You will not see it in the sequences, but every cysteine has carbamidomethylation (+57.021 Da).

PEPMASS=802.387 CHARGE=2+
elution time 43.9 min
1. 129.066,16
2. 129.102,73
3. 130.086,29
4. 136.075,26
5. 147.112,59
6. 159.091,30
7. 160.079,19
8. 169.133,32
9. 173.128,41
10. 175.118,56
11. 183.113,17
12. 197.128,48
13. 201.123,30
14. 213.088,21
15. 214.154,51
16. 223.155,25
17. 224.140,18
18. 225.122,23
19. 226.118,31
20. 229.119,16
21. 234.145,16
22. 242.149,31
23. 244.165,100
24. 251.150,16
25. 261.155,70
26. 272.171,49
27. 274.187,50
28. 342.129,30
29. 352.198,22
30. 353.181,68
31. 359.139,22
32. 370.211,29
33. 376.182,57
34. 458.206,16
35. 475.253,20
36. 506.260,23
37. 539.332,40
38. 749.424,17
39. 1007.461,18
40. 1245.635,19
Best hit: QLQVQDSGSWVN(deam)NK (0.90); QLQVQDSGSWVNN(deam)K (0.10)
Modified residues: deamidation on N12; Formula: C68H106N20O25; Calculated mass: 1602.7638 Da; Share of listed intensity explained: 42%; Backbone bonds with an ion: 6 of 13; Taxon: Mus musculus; Neutral mass: 1602.759 Da; Stretches of unproven order: Q1-L2, V4-W10
Fragment assignments for the first candidate:
1. 129.066,16 [?]
2. 129.102,73 [y1-H2O]
3. 130.086,29 [y1-NH3]
4. 136.075,26 [?]
5. 147.112,59 [y1]
6. 159.091,30 [immonium W]
7. 160.079,19 [?]
8. 169.133,32 [?]
9. 173.128,41 [?]
10. 175.118,56 [?]
11. 183.113,17 [?]
12. 197.128,48 [?]
13. 201.123,30 [?]
14. 213.088,21 [?]
15. 214.154,51 [a2]
16. 223.155,25 [?]
17. 224.140,18 [b2-H2O]
18. 225.122,23 [b2-NH3]
19. 226.118,31 [?]
20. 229.119,16 [?]
21. 234.145,16 [?]
22. 242.149,31 [b2]
23. 244.165,100 [?]
24. 251.150,16 [?]
25. 261.155,70 [y2]
26. 272.171,49 [?]
27. 274.187,50 [?]
28. 342.129,30 [?]
29. 352.198,22 [b3-H2O]
30. 353.181,68 [b3-NH3]
31. 359.139,22 [?]
32. 370.211,29 [b3]
33. 376.182,57 [y3]
34. 458.206,16 [?]
35. 475.253,20 [y4]
36. 506.260,23 [?]
37. 539.332,40 [?]
38. 749.424,17 [?]
39. 1007.461,18 [?]
40. 1245.635,19 [?]

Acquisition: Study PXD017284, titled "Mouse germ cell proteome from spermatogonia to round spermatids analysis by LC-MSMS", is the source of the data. The sample was taken from Mus musculus. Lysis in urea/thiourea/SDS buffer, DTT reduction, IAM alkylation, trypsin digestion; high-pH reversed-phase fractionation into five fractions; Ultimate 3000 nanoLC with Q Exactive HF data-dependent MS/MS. The digest was prepared with trypsin. Instrument: Q Exactive HF; fragmentation: HCD.